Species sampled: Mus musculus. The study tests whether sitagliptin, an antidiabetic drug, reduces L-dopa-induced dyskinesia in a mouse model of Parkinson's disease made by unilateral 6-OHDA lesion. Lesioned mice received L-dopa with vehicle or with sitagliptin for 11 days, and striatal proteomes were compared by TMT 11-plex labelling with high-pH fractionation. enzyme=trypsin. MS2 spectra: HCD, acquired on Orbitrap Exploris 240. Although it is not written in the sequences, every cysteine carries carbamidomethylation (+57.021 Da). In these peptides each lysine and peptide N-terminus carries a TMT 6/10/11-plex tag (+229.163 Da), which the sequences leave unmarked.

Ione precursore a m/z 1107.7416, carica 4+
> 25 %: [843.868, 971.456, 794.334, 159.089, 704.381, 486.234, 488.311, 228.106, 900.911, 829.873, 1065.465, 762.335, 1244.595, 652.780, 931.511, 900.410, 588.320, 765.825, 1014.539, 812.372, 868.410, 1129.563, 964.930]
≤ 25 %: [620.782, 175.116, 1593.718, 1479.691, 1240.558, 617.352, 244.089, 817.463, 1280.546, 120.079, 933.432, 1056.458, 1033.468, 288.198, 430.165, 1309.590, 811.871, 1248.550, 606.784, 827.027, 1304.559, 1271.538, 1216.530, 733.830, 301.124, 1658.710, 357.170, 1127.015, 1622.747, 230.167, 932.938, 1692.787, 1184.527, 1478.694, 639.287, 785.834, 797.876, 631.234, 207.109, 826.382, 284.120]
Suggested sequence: SRDNGPDGM(ox)EPEGVIESNWNEIVDSFDDM(ox)NLSESLLR
Confidence in the match: probable, 90%
Other possibilities: nothing close
Modifications: oxidation on M9 and oxidation on M29 | Error: -14.3 ppm | Share of listed intensity explained: 69% | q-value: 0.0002 | Source protein: Eukaryotic initiation factor 4A-I (Eif4a1, P60843) | Order taken from the database: S1-D3, N4-D7, G8-E10, P11-E12, S17-N18, W19-M29, S34-L35
Fragment ions:
ion	m/z
imm. F	120.079
imm. W	159.089
y1	175.116
intact tag	230.167
internal NE	244.089
internal PEG	284.120
y2	288.198
internal NW	301.124
internal NEI	357.170
internal WNE	430.165
b7(2+)	486.234
y4	488.311
b3	588.320
y5	617.352
b10(2+)	652.780
y6	704.381
b12(2+)	765.825
b13(2+)	794.334
y7	817.463
b14(2+)	843.868
b15(2+)	900.410
b15(2+)+i	900.911
y8	931.511
b16(2+)	964.930
b7	971.456
y9-CH4SO	1014.539
b18-H2O(2+)	1056.458
b18(2+)	1065.465
y10-CH4SO	1129.563
b10-CH4SO	1240.558
y11-CH4SO	1244.595
b21-NH3(2+)	1271.538
b10	1304.559
y13-CH4SO	1478.694
y14-CH4SO	1593.718
y15-CH4SO	1692.787